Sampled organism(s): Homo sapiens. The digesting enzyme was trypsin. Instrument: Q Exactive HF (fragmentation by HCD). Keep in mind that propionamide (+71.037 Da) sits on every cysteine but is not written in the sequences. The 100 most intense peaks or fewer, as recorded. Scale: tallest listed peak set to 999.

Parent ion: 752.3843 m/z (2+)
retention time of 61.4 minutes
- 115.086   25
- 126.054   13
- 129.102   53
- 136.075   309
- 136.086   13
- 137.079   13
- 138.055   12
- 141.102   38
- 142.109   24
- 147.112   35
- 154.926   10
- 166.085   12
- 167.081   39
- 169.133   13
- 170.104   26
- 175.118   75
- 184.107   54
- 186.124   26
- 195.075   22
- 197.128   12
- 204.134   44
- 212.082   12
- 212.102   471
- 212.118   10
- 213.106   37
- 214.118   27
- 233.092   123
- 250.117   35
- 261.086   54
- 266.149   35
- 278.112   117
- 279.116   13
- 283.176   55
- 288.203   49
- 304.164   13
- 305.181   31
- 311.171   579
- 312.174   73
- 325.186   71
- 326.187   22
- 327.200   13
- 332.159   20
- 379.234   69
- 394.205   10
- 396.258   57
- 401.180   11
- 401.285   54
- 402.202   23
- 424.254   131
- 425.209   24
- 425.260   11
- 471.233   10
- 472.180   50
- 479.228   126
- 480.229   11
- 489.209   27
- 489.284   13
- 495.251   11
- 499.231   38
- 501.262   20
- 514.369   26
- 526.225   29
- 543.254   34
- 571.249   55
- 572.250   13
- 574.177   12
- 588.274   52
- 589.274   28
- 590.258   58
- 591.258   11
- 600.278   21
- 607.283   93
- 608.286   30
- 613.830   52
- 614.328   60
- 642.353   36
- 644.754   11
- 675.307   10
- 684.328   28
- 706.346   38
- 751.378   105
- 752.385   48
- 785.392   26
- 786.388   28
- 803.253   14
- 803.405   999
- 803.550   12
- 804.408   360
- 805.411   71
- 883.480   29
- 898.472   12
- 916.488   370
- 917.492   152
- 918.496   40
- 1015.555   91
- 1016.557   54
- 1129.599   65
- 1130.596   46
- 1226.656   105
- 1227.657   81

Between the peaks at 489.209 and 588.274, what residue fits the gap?
The observed gap, 99.065, agrees with the residue mass of valine (V), 99.068.

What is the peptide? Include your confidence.
YNPNVLPVQCTGK (99%)

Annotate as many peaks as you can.
129.102 is y1-H2O | 136.075 is immonium Y | 137.079 is immonium Y iso1 | 147.112 is y1 | 169.133 is int PV-CO | 184.107 is int NP-CO | 186.124 is y2-H2O | 197.128 is int PV | 204.134 is y2 | 212.102 is int NP | 213.106 is int NP iso1 | 214.118 is int NV | 250.117 is a2 | 261.086 is b2-NH3 | 278.112 is b2 | 279.116 is b2 iso1 | 305.181 is y3 | 311.171 is int PNV | 312.174 is int PNV iso1 | 325.186 is int PVQ | 326.187 is int PVQ iso1 | 327.200 is int NVL | 402.202 is y7++ | 424.254 is int PNVL | 425.209 is int NPNV | 425.260 is int PNVL iso1 | 472.180 is b4-NH3 | 479.228 is y4 | 480.229 is y4 iso1 | 489.209 is b4 | 499.231 is int PVQC | 571.249 is b5-NH3 | 572.250 is b5-NH3 iso1 | 588.274 is b5 | 589.274 is b5 iso1 | 590.258 is y5-NH3 | 591.258 is y5-NH3 iso1 | 600.278 is int PVQCT | 607.283 is y5 | 608.286 is y5 iso1 | 613.830 is y11++ | 614.328 is y11++ iso1 | 684.328 is b6-NH3 | 706.346 is y6 | 752.385 is precursor++ | 785.392 is y7-H2O | 786.388 is y7-NH3 | 803.405 is y7 | 804.408 is y7 iso1 | 805.411 is y7 iso2 | 898.472 is y8-H2O | 916.488 is y8 | 917.492 is y8 iso1 | 918.496 is y8 iso2 | 1015.555 is y9 | 1016.557 is y9 iso1 | 1129.599 is y10 | 1130.596 is y10 iso1 | 1226.656 is y11 | 1227.657 is y11 iso1

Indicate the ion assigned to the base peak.
That peak, m/z 803.405, is y7: the last 7 residues (PVQCTGK), charge 1+.